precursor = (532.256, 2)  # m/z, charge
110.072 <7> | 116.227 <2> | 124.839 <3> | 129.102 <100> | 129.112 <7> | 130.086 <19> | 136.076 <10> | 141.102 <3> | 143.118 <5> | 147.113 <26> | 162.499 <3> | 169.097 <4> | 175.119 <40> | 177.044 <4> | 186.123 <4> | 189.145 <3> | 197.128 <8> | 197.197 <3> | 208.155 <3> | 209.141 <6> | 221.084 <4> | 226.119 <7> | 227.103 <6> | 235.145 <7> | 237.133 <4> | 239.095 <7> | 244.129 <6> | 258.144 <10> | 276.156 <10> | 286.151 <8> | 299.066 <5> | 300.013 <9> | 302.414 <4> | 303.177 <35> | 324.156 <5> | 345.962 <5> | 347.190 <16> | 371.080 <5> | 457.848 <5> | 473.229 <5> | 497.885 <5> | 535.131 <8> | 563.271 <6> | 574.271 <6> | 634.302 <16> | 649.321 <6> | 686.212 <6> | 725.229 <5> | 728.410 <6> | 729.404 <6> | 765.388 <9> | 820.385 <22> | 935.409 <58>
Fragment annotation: y1 +K at 147.113 | y2 +E at 276.156 | y3 +A at 347.190 | y5 +SE at 563.271 | y6 +A at 634.302 | y7 +W at 820.385 | y8 +D at 935.409 | b2 +KD at 244.129 | y1-H2O at 129.102 | y1-NH3 at 130.086 | y2-H2O at 258.144 | b2-H2O at 226.119 | b2-NH3 at 227.103
Plausible peptides:
* KDWASEAEK | 99%
PTMs: none; Chemical formula: C46H70N12O17; Share of listed intensity explained: 52%; Backbone bonds with an ion: 7 of 8; Protein: Cingulin (CGN, Q9P2M7); Taxon: Homo sapiens

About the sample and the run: Species of origin: Homo sapiens. The spectra were recorded with HCD fragmentation.